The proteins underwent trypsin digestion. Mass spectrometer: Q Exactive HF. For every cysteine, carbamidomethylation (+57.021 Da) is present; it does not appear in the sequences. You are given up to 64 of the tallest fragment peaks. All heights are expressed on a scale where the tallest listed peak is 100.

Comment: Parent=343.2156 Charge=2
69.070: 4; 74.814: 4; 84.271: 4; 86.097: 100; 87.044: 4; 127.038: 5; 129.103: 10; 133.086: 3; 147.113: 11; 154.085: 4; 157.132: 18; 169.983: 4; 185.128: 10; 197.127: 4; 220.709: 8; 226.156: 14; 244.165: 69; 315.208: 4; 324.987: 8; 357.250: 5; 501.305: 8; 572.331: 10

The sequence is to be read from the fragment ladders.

Precursor (2+) at m/z 343.2156: neutral mass 684.417 Da.

y series | from C-terminus | start H2O + H+ (19.018):
y1 147.113: +128.095 = K
y2 244.165: +97.052 = P
y3 357.250: +113.085 = L/I
y5 501.305: +144.055 = a gap that could be G + S
y6 572.331: +71.026 = A
The gap from the last y ion to the whole peptide (MH+) is 113.09, which corresponds to L/I

The steps fix LA[144.055]LPK, where a mass stands for residues that they leave open. I and L are not distinguished.

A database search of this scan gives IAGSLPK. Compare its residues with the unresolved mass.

144.055: GS, 144.053 by calculation
Whole peptide: calculated 684.417 Da, measured 684.417.

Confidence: very strong
Assignments: [(86.097, "imm. L/I"), (244.165, "y2"), (157.132, "a2"), (226.156, "y2-H2O"), (147.113, "y1"), (129.103, "y1-H2O"), (572.331, "y6"), (185.128, "b2"), (501.305, "y5"), (357.250, "y3")]